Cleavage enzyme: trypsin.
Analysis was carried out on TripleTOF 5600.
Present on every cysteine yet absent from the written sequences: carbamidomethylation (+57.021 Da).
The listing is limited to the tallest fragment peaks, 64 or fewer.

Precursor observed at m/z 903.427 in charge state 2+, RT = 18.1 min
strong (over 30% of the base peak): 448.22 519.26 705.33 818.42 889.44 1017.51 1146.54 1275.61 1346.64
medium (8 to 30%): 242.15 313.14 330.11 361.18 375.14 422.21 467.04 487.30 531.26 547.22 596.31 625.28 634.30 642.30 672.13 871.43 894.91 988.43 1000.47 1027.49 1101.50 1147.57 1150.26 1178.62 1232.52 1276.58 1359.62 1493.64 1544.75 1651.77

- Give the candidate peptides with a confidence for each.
  LQAM[Oxidation]AEEQALADASADR
Estimated probability: 90%
Could also be: none

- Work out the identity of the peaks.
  [(242.15, "b2"), (361.18, "y3"), (448.22, "y4"), (519.26, "y5"), (531.26, "b5"), (596.31, "b6-CH4SO"), (634.30, "y6"), (642.30, "b6-H2O"), (705.33, "y7"), (818.42, "y8"), (871.43, "y9-H2O"), (889.44, "y9"), (894.91, "precursor-NH3++"), (988.43, "b9"), (1000.47, "y10-NH3"), (1017.51, "y10"), (1101.50, "b10"), (1146.54, "y11"), (1275.61, "y12"), (1346.64, "y13"), (1493.64, "y14")]